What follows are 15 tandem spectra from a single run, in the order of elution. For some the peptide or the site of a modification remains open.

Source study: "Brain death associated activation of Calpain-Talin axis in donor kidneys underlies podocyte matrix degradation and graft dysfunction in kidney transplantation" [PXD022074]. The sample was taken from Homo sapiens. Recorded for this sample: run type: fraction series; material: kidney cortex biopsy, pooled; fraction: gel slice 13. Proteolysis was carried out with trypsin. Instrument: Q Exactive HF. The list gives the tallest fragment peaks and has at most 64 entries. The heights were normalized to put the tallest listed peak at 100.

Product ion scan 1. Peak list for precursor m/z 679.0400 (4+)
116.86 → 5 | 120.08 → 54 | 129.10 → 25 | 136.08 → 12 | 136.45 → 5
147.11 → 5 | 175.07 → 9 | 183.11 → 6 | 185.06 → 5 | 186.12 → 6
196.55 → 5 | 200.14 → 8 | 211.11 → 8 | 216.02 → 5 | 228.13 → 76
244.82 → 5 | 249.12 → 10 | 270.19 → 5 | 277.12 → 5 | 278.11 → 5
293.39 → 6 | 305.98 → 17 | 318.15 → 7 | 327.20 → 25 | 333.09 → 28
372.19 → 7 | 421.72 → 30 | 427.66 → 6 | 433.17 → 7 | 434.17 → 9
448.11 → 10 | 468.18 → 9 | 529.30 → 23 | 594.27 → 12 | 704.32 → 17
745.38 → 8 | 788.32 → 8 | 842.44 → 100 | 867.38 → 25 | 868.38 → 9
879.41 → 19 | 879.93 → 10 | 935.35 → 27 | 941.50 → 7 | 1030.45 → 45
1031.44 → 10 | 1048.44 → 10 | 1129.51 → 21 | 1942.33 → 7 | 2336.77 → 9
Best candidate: DSAQRDDM[Oxidation]IFEDC[Carbamidomethyl]GDVPSEPKER isolated at M+1, 90%
PTMs: oxidation on M8 and carbamidomethylation on C13 | Theoretical neutral mass: 2711.1439 Da | From protein: Sodium/potassium-transporting ATPase subunit beta-1 (ATP1B1, P05026) | Precursor neutral mass: 2712.131 Da (M+1 peak)
Explained peaks: 120.08 -> immonium F | 175.07 -> a2 | 185.06 -> b2-H2O | 333.09 -> DC[Carbamidomethyl]G internal | 421.72 -> y7^2 | 448.11 -> DC[Carbamidomethyl]GD internal | 468.18 -> b8^2 | 529.30 -> y4 | 745.38 -> y6 | 788.32 -> b7 | 842.44 -> y7 | 935.35 -> b8 | 941.50 -> y8 | 1048.44 -> b9

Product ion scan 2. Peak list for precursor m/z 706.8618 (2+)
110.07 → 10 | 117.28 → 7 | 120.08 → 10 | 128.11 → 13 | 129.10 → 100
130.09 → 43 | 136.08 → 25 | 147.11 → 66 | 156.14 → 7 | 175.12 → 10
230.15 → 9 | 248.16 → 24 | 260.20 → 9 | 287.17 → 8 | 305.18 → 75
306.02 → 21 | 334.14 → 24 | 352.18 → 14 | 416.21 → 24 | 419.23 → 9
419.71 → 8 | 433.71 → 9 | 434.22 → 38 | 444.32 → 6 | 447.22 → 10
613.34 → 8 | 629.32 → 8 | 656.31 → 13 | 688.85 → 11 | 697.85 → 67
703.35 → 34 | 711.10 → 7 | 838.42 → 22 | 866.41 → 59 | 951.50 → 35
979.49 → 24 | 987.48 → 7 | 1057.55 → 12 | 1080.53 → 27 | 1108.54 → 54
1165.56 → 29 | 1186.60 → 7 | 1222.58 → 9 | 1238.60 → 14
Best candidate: [Acetyl]-LNRYNYIEGTK, 85%
PTMs: acetylation on the N-terminus | Theoretical neutral mass: 1411.7096 Da | Precursor error: -0.4 ppm | From protein: Cytosolic non-specific dipeptidase (CNDP2, Q96KP4) | Precursor neutral mass: 1411.709 Da
Explained peaks: 128.11 -> a1 | 129.10 -> y1-H2O | 130.09 -> y1-NH3 | 136.08 -> immonium Y | 147.11 -> y1 | 230.15 -> y2-H2O | 248.16 -> y2 | 287.17 -> y3-H2O | 305.18 -> y3 | 352.18 -> b5^2 | 416.21 -> y4-H2O | 433.71 -> b6^2 | 434.22 -> y4 | 697.85 -> precursor-H2O^2 | 703.35 -> b5 | 838.42 -> a6 | 866.41 -> b6 | 979.49 -> b7 | 987.48 -> y8 | 1108.54 -> b8 | 1165.56 -> b9

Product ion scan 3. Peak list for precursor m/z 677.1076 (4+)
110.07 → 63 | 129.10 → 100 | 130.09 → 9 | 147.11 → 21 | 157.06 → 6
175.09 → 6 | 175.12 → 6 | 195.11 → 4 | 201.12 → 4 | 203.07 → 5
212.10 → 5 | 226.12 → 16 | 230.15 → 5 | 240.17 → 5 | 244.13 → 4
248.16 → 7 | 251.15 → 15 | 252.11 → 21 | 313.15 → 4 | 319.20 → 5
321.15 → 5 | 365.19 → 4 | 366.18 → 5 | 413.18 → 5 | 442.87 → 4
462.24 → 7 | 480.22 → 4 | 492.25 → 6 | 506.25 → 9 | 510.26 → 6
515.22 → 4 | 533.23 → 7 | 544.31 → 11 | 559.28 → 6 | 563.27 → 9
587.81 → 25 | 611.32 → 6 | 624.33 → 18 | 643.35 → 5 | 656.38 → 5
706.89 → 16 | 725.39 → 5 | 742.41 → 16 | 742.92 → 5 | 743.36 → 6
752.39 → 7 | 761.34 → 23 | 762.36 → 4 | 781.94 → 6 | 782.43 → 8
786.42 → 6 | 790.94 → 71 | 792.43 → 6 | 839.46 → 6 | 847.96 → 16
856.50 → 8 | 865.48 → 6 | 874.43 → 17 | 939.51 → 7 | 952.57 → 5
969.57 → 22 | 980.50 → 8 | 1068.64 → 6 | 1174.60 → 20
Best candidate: SDKW[Oxidation]IDIHNPATNEVIGRVPQATK, 90%
PTMs: oxidation on W4 | Theoretical neutral mass: 2704.3933 Da | Precursor error: +3.0 ppm | From protein: Methylmalonate-semialdehyde/malonate-semialdehyde dehydrogenase [acylating], mitochondrial (ALDH6A1, Q02252) | Precursor neutral mass: 2704.401 Da
Explained peaks: 110.07 -> immonium H | 129.10 -> y1-H2O | 130.09 -> y1-NH3 | 147.11 -> y1 | 203.07 -> b2 | 212.10 -> NP internal | 226.12 -> PQ internal | 230.15 -> y2-H2O | 248.16 -> y2 | 251.15 -> IH internal | 252.11 -> HN internal | 313.15 -> b3-H2O | 319.20 -> y3 | 365.19 -> IHN internal | 366.18 -> DIH internal | 462.24 -> IHNP internal | 480.22 -> DIHN internal | 506.25 -> b8^2 | 515.22 -> b4-H2O | 533.23 -> b4 | 544.31 -> y5 | 563.27 -> b9^2 | 611.32 -> y17^3 | 656.38 -> y12^2 | 706.89 -> y13^2 | 742.41 -> y14^2 | 761.34 -> b6 | 781.94 -> y15-H2O^2 | 782.43 -> y15-NH3^2 | 790.94 -> y15^2 | 792.43 -> y21^3 | 839.46 -> y16-NH3^2 | 847.96 -> y16^2 | 856.50 -> y8 | 874.43 -> b7 | 952.57 -> y9-NH3 | 969.57 -> y9 | 1068.64 -> y10

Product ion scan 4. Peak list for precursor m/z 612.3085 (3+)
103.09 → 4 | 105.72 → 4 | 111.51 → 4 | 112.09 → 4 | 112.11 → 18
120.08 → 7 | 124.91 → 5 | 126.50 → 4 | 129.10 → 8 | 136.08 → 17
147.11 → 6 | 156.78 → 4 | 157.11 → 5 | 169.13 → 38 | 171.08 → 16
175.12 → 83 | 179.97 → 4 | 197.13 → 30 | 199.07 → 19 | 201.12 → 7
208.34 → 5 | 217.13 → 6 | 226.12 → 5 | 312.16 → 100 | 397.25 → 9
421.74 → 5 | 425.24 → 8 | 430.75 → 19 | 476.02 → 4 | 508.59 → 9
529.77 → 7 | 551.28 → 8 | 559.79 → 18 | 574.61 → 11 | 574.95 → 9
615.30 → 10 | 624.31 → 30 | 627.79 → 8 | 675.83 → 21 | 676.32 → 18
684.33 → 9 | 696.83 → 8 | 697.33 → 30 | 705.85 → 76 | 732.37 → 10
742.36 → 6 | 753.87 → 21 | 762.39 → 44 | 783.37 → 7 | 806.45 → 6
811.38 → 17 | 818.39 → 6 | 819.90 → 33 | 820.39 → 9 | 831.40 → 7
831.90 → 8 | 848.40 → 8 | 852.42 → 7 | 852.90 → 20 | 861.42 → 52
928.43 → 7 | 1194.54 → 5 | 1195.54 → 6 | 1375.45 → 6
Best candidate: [Delta:H(2)C(2)]-LGDLYEEEMRELRR, 70%
Precursor neutral mass: 1833.904 Da
Explained peaks: 112.09 -> immonium R-NH3 | 112.11 -> a1 | 136.08 -> immonium Y | 157.11 -> y1-H2O | 169.13 -> a2 | 175.12 -> y1 | 197.13 -> b2 | 312.16 -> b3 | 397.25 -> a4 | 421.74 -> y6-H2O^2 | 425.24 -> b4 | 430.75 -> y6^2 | 508.59 -> y11^3 | 551.28 -> y8-NH3^2 | 559.79 -> y8^2 | 615.30 -> y9-H2O^2 | 624.31 -> y9^2 | 696.83 -> y10-H2O^2 | 697.33 -> y10-NH3^2 | 705.85 -> y10^2 | 753.87 -> y11-NH3^2 | 762.39 -> y11^2 | 811.38 -> y12-NH3^2 | 819.90 -> y12^2 | 848.40 -> y13^2

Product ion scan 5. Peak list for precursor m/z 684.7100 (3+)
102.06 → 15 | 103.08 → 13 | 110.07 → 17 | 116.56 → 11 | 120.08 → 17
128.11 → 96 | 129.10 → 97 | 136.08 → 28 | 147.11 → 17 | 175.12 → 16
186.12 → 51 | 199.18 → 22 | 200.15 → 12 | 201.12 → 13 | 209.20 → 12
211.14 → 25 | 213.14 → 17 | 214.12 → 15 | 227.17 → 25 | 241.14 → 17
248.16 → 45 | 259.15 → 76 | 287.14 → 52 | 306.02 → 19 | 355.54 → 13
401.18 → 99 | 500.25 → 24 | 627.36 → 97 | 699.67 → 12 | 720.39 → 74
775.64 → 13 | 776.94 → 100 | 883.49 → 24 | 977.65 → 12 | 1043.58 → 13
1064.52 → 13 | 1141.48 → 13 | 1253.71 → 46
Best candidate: [Acetyl]-IMNVIGEPIDERGPIKTK, 40%
Precursor neutral mass: 2051.108 Da
Explained peaks: 102.06 -> immonium E | 128.11 -> a1 | 129.10 -> y1-H2O | 147.11 -> y1 | 186.12 -> NV-CO internal | 211.14 -> PI internal | 214.12 -> NV internal | 248.16 -> y2 | 259.15 -> a2 | 287.14 -> b2 | 401.18 -> b3 | 500.25 -> b4 | 627.36 -> y11^2 | 720.39 -> y13^2 | 776.94 -> y14^2 | 883.49 -> y16^2 | 1043.58 -> y9 | 1253.71 -> y11

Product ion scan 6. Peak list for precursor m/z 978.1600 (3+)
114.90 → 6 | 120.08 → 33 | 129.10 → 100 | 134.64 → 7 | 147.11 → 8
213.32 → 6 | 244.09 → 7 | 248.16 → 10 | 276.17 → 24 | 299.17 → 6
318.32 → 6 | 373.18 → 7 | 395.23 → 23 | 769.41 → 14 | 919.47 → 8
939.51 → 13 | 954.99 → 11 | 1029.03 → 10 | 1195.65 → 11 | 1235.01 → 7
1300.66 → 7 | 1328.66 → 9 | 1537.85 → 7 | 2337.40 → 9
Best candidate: FKNEEEVFAWNNEVKQGLSSSIFTK isolated at M+1, 85%
PTMs: none | Theoretical neutral mass: 2930.4450 Da | From protein: Alpha-aminoadipic semialdehyde dehydrogenase (ALDH7A1, P49419) | Precursor neutral mass: 2931.458 Da (M+1 peak)
Explained peaks: 120.08 -> immonium F | 129.10 -> y1-H2O | 147.11 -> y1 | 244.09 -> NE internal | 248.16 -> y2 | 276.17 -> b2 | 299.17 -> QGL internal | 373.18 -> b3-NH3 | 395.23 -> y3 | 769.41 -> y7 | 919.47 -> y16^2 | 939.51 -> y9 | 954.99 -> y17^2 | 1328.66 -> y23^2

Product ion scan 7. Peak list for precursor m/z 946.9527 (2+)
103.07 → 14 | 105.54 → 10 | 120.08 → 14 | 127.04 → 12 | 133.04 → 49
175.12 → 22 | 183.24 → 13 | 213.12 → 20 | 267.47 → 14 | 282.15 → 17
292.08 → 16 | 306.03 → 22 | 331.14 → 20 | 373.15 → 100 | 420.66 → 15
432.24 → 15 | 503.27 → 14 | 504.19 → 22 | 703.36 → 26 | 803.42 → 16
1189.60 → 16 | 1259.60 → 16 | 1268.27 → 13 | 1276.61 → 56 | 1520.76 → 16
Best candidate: [Acetyl]-AVC[Carbamidomethyl]MLSNTTAVAEAWAR, 85%
PTMs: acetylation on the N-terminus and carbamidomethylation on C3 | Theoretical neutral mass: 1891.8921 Da | Precursor error: -0.6 ppm | From protein: Tubulin alpha-1C chain (TUBA1C, Q9BQE3) | Precursor neutral mass: 1891.891 Da
Explained peaks: 133.04 -> immonium C(cam) | 175.12 -> y1 | 213.12 -> b2 | 373.15 -> b3 | 432.24 -> y3 | 503.27 -> y4 | 504.19 -> b4 | 703.36 -> y6 | 1189.60 -> y11 | 1259.60 -> y12-NH3 | 1276.61 -> y12 | 1520.76 -> y14

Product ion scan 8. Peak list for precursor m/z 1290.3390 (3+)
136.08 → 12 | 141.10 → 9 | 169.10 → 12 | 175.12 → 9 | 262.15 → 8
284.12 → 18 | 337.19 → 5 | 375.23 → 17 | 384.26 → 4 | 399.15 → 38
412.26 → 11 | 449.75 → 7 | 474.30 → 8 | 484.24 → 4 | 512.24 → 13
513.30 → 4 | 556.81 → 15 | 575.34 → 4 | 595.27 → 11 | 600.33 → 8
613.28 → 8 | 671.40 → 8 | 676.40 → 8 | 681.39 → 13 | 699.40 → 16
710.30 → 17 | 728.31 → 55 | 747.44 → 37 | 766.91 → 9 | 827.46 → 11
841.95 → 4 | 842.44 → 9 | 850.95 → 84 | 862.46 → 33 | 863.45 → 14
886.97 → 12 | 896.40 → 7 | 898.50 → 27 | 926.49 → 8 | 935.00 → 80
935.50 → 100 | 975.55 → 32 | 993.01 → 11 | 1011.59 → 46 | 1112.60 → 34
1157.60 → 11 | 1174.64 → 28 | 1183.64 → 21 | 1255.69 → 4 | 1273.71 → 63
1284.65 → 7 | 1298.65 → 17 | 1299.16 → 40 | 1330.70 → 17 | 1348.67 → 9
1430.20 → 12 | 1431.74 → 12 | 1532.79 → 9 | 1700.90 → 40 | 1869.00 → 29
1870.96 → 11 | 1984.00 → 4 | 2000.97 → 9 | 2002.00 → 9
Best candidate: [Delta:H(2)C(2)]-KGSITSVQAIYVPADDLTDPAPATTFAHLDATTVLSR, 75%
Precursor neutral mass: 3867.995 Da
Explained peaks: 136.08 -> immonium Y | 141.10 -> PA-CO internal | 169.10 -> PA internal | 175.12 -> y1 | 262.15 -> y2 | 284.12 -> PAD internal | 337.19 -> PAPA internal | 375.23 -> y3 | 384.26 -> a4 | 399.15 -> PADD internal | 412.26 -> b4 | 449.75 -> b9^2 | 474.30 -> y4 | 512.24 -> PADDL internal | 513.30 -> b5 | 556.81 -> y10^2 | 575.34 -> y5 | 600.33 -> b6 | 613.28 -> PADDLT internal | 676.40 -> y6 | 681.39 -> b7-H2O | 699.40 -> b7 | 747.44 -> y7 | 766.91 -> y14^2 | 827.46 -> b8 | 841.95 -> y16-H2O^2 | 842.44 -> y16-NH3^2 | 850.95 -> y16^2 | 862.46 -> y8 | 898.50 -> b9 | 926.49 -> y18-NH3^2 | 935.00 -> y18^2 | 935.50 -> y18^2+i | 975.55 -> y9 | 1011.59 -> b10 | 1112.60 -> y10 | 1157.60 -> b11-NH3 | 1174.64 -> b11 | 1183.64 -> y11 | 1255.69 -> b12-H2O | 1273.71 -> b12 | 1284.65 -> precursor-NH3^3 | 1298.65 -> y25^2 | 1299.16 -> y25^2+i | 1330.70 -> y12 | 1431.74 -> y13 | 1532.79 -> y14 | 1700.90 -> y16 | 1869.00 -> y18 | 1984.00 -> y19

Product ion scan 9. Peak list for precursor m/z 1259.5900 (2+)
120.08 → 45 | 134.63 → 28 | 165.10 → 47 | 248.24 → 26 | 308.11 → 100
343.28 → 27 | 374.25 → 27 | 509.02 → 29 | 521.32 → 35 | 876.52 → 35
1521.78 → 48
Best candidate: FC[Carbamidomethyl]LEGMEESGSEGLDELIFARK isolated at M+1, 60%
Precursor neutral mass: 2517.165 Da (M+1 peak)
Explained peaks: 120.08 -> immonium F | 308.11 -> b2 | 374.25 -> y3 | 521.32 -> y4 | 876.52 -> y7 | 1521.78 -> y14

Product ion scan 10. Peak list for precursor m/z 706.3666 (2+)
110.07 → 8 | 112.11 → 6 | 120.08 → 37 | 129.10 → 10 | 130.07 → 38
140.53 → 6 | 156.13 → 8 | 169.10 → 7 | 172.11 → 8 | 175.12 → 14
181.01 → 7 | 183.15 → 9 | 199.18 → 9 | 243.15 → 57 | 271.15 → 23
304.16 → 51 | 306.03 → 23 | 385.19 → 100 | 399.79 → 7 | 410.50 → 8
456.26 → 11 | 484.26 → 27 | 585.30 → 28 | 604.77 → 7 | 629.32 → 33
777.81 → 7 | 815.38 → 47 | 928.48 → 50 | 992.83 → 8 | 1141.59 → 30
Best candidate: [Delta:H(2)C(2)]-IMNVIGEPIDER, 85%
PTMs: an acetaldehyde adduct on the N-terminus | Theoretical neutral mass: 1410.7177 Da | Precursor error: +0.7 ppm | From protein: ATP synthase F(1) complex subunit beta, mitochondrial (ATP5F1B, P06576) | Precursor neutral mass: 1410.719 Da
Explained peaks: 112.11 -> a1 | 175.12 -> y1 | 243.15 -> a2 | 271.15 -> b2 | 304.16 -> y2 | 385.19 -> b3 | 456.26 -> a4 | 484.26 -> b4 | 629.32 -> y5 | 815.38 -> y7 | 928.48 -> y8 | 1141.59 -> y10

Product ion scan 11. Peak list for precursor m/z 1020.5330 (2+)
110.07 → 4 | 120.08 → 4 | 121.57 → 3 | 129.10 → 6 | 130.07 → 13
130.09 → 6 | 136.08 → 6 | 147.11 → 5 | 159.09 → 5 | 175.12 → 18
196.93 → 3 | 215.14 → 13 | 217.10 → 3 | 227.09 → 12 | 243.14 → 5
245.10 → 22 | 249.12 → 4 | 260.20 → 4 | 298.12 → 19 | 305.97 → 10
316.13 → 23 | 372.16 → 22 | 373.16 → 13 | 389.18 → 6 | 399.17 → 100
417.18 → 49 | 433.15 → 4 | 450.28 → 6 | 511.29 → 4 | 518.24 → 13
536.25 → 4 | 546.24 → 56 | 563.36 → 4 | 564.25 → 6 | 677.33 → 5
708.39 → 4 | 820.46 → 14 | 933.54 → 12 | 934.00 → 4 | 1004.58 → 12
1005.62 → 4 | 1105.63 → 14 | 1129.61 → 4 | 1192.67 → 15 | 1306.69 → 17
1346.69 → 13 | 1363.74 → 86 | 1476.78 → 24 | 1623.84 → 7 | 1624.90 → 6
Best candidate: [Acetyl]-MAATFIGNSTAIQELFKR, 90%
PTMs: acetylation on the N-terminus | Theoretical neutral mass: 2039.0510 Da | Precursor error: +0.2 ppm | From protein: Tubulin beta-4A chain (TUBB4A, P04350) | Precursor neutral mass: 2039.051 Da
Explained peaks: 120.08 -> immonium F | 175.12 -> y1 | 217.10 -> a2 | 227.09 -> b2-H2O | 245.10 -> b2 | 249.12 -> TF internal | 298.12 -> b3-H2O | 316.13 -> b3 | 389.18 -> a4 | 399.17 -> b4-H2O | 417.18 -> b4 | 450.28 -> y3 | 536.25 -> a5 | 546.24 -> b5-H2O | 563.36 -> y4 | 564.25 -> b5 | 677.33 -> b6 | 820.46 -> y6 | 933.54 -> y7 | 934.00 -> y17^2 | 1004.58 -> y8 | 1105.63 -> y9 | 1192.67 -> y10 | 1306.69 -> y11 | 1346.69 -> y12-NH3 | 1363.74 -> y12

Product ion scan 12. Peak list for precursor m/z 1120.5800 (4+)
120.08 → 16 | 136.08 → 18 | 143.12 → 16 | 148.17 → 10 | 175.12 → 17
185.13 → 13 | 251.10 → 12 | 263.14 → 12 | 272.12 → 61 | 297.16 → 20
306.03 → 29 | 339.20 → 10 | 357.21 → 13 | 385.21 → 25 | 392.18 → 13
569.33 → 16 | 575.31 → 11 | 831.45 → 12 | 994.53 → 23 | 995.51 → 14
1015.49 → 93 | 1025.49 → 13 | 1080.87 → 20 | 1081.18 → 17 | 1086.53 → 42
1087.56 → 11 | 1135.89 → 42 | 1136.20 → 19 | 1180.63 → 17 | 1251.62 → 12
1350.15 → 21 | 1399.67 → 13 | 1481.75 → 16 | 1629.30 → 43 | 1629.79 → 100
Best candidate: DVGILALEVYFPAQYVDQTDLEKYNNVEAGKYTVGLGQTR isolated at M+2, 50%; or DVGILALEVYFPAQYVDQTDLEKYNNVEAGKYTVGLGQ[Deamidated]TR isolated at M+1, 5%
Deamidation and a 13C precursor both add about 1 Da.
Precursor neutral mass: 4478.291 Da (M+2 peak)
Explained peaks for the leading candidate: 120.08 -> immonium F | 136.08 -> immonium Y | 175.12 -> y1 | 272.12 -> b3 | 297.16 -> PAQ internal | 385.21 -> b4 | 569.33 -> b6 | 831.45 -> y8 | 994.53 -> y9 | 1086.53 -> y29^3 | 1350.15 -> y24^2 | 1399.67 -> y25^2 | 1629.30 -> y29^2 | 1629.79 -> y29^2+i

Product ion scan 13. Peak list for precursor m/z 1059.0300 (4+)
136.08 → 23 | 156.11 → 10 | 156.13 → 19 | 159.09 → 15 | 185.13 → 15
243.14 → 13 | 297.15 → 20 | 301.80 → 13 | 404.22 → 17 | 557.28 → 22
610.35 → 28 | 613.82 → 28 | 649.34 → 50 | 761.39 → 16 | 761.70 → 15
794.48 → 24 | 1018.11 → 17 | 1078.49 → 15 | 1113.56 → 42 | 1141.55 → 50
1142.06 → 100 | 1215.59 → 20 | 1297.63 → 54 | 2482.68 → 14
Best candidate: TDTWPKDVGILALEVYFPAQYVDQTDLEKYNNVEAGK isolated at M+3, 40%; or TDTWPKDVGILALEVYFPAQYVDQTDLEKYN[Deamidated]NVEAGK isolated at M+2, 10%; or TDTWPKDVGILALEVYFPAQYVDQTDLEKYNN[Deamidated]VEAGK isolated at M+2, 5%
Deamidation and a 13C precursor both add about 1 Da.
Precursor neutral mass: 4232.091 Da (M+3 peak)
Explained peaks for the leading candidate: 136.08 -> immonium Y | 159.09 -> immonium W | 185.13 -> LA internal | 243.14 -> y5-H2O^2 | 297.15 -> PAQ internal | 404.22 -> y4 | 557.28 -> b10^2 | 610.35 -> PKDVGI internal | 613.82 -> b11^2 | 649.34 -> b12^2 | 761.39 -> b14-H2O^2 | 1113.56 -> b10 | 1141.55 -> y20^2 | 1142.06 -> y20^2+i

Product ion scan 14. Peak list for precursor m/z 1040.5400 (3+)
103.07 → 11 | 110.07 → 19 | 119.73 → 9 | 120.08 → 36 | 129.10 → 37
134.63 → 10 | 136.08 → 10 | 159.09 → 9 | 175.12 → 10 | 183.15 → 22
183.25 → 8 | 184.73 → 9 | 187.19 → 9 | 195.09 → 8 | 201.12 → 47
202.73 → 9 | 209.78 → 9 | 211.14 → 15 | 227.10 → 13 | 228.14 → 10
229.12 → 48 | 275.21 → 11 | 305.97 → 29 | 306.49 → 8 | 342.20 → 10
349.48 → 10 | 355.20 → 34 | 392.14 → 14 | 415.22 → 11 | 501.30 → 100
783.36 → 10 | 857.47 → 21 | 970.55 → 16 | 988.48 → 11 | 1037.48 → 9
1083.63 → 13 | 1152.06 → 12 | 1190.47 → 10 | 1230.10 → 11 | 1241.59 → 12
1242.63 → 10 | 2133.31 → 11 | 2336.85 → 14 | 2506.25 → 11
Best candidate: DILNTVADRC[Carbamidomethyl]EMLFEDLLLNEIPEKK isolated at M+1, 80%; or DILN[Deamidated]TVADRC[Carbamidomethyl]EMLFEDLLLNEIPEKK, 5%
Deamidation and a 13C precursor both add about 1 Da.
From protein: Protein odr-4 homolog (ODR4, Q5SWX8) | Precursor neutral mass: 3118.598 Da (M+1 peak)
Explained peaks for the leading candidate: 120.08 -> immonium F | 129.10 -> y1-H2O | 201.12 -> a2 | 229.12 -> b2 | 275.21 -> y2 | 342.20 -> b3 | 355.20 -> PEK internal | 392.14 -> FED internal | 501.30 -> y4 | 857.47 -> y7 | 970.55 -> y8 | 1083.63 -> y9

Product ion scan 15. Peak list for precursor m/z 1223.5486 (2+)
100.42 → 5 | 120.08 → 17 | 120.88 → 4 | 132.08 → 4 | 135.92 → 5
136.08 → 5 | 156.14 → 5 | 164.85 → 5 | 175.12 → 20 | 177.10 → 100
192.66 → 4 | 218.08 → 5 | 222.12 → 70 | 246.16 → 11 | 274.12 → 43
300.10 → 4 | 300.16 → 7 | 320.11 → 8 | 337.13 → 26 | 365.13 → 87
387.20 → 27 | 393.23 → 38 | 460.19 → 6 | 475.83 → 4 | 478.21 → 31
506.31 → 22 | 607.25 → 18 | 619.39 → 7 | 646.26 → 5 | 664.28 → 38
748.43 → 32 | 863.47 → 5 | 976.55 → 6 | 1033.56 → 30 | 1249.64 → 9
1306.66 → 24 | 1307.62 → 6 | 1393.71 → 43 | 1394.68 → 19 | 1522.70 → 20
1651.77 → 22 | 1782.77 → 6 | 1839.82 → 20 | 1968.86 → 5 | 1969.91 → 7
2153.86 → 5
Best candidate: [Carbamidomethyl]-FC[Carbamidomethyl]LEGMEESGSEGLDELIFAR, 90%
PTMs: carbamidomethylation on the N-terminus and carbamidomethylation on C2 | Theoretical neutral mass: 2445.0828 Da | Precursor error: -0.1 ppm | From protein: Cytosolic non-specific dipeptidase (CNDP2, Q96KP4) | Precursor neutral mass: 2445.083 Da
Explained peaks: 120.08 -> immonium F | 175.12 -> y1 | 177.10 -> a1 | 246.16 -> y2 | 300.16 -> LEG internal | 337.13 -> a2 | 365.13 -> b2 | 393.23 -> y3 | 460.19 -> C[Carbamidomethyl]LEG internal | 478.21 -> b3 | 506.31 -> y4 | 607.25 -> b4 | 619.39 -> y5 | 646.26 -> b5-H2O | 664.28 -> b5 | 748.43 -> y6 | 863.47 -> y7 | 976.55 -> y8 | 1033.56 -> y9 | 1249.64 -> y11 | 1306.66 -> y12 | 1393.71 -> y13 | 1651.77 -> y15 | 1839.82 -> y17 | 1968.86 -> y18